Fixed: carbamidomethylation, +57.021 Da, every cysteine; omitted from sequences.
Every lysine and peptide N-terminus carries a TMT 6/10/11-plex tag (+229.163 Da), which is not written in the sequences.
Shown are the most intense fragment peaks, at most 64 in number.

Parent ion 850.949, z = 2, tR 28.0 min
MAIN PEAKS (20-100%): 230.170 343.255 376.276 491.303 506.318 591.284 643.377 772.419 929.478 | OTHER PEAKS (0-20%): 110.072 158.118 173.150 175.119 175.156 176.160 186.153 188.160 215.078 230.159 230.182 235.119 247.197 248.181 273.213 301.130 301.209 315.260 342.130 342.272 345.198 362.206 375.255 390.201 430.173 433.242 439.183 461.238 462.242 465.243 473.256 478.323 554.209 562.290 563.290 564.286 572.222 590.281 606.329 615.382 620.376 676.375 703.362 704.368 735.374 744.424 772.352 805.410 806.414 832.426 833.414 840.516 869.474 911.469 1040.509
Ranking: {"LYHEPPEDDK": "99%"}
Molecular formula: C71[13C]8H119N15[15N]2O24; Monoisotopic mass: 1699.8823 Da; Bonds covered: 9 of 9; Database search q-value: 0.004; Protein match: Calsequestrin-1 (Casq1, O09165); Protein positions: 70-79; Observed mass: 1699.883 Da; Residues whose order the peaks leave open: none
Peaks accounted for: {"110.072": "Imm-H", "230.170": "intact tag", "301.130": "YH internal", "315.260": "a1", "342.130": "PED internal", "343.255": "b1", "376.276": "y1", "430.173": "YHE internal", "439.183": "PPED internal", "465.243": "y6++", "478.323": "a2", "491.303": "y2", "506.318": "b2", "554.209": "PPEDD internal", "606.329": "y3", "615.382": "a3", "643.377": "b3", "735.374": "y4", "744.424": "a4", "772.419": "b4", "832.426": "y5", "869.474": "b5", "911.469": "y6-H2O", "929.478": "y6", "1040.509": "y7-H2O"}

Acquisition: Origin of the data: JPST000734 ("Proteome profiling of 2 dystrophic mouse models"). Taxon: Mus musculus. Conditions of this sample: strain: C57BL/6 background; material: tibialis anterior muscle; health: mixed: healthy and Duchenne muscular dystrophy models; time: 16 weeks of age; multiplexed genotypes: wild type, mdx, mdx52 (3 mice each); fraction: IEF fraction 46. The sample was digested using trypsin. Peptides were fragmented with HCD and the spectra were recorded on Q Exactive.